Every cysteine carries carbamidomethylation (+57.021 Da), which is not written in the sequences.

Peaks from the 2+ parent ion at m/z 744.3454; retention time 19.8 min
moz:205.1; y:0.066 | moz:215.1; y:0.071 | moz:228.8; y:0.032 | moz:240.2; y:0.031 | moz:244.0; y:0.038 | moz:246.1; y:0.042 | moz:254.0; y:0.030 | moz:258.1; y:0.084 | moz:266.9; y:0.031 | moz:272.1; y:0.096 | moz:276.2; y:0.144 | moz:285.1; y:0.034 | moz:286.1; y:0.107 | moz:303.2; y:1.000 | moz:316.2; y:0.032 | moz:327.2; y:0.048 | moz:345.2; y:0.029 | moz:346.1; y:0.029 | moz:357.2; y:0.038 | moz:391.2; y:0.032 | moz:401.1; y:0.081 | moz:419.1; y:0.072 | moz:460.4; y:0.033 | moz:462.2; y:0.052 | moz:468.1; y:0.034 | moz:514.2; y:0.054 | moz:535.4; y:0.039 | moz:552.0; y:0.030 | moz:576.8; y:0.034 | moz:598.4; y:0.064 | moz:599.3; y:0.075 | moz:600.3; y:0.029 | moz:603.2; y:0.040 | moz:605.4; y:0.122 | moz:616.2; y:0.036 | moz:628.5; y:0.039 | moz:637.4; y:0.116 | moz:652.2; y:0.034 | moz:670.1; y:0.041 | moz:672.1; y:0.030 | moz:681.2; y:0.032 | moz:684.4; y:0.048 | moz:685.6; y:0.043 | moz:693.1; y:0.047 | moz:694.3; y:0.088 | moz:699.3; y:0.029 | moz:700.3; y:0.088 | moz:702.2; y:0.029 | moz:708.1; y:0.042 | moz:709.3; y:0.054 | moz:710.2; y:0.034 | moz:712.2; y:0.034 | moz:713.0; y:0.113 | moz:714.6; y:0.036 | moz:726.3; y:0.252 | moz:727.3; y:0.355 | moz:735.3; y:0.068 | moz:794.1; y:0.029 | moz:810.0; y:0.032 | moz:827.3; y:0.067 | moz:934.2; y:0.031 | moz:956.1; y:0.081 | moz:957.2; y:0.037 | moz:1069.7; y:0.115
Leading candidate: TLGM[Oxidation]IENNHADEK
Certainty: very strong
Lower-ranked matches: none in contention
Modified residues: oxidation on M4
Share of listed intensity explained: 24%
Bond coverage: 8 of 12
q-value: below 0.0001
Protein: Probable inactive metalloprotease YmfF (ymfF, O31764)
Organism: Bacillus subtilis
Observed mass: 1486.676 Da
Assignments: 215.1 -> b2, 244.0 -> a3, 254.0 -> b3-H2O, 258.1 -> y2-H2O, 272.1 -> b3, 276.2 -> y2, 401.1 -> b4-H2O, 419.1 -> b4, 462.2 -> y4, 514.2 -> b5-H2O, 599.3 -> y5, 600.3 -> y5 isotope, 637.4 -> y11 2+, 694.3 -> y12 2+, 735.3 -> prec-H2O 2+, 827.3 -> y7

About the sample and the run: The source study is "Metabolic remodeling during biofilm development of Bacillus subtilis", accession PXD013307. Organism(s): Bacillus subtilis subsp. subtilis NCIB 3610 = ATCC 6051 = DSM 10. Conditions of this sample: strain: NCIB 3610; material: pellicle biofilm cells; time: 32 h. Digestion: trypsin. Fragmentation was carried out by HCD. MS2 resolution: low (0.5 m/z tolerance).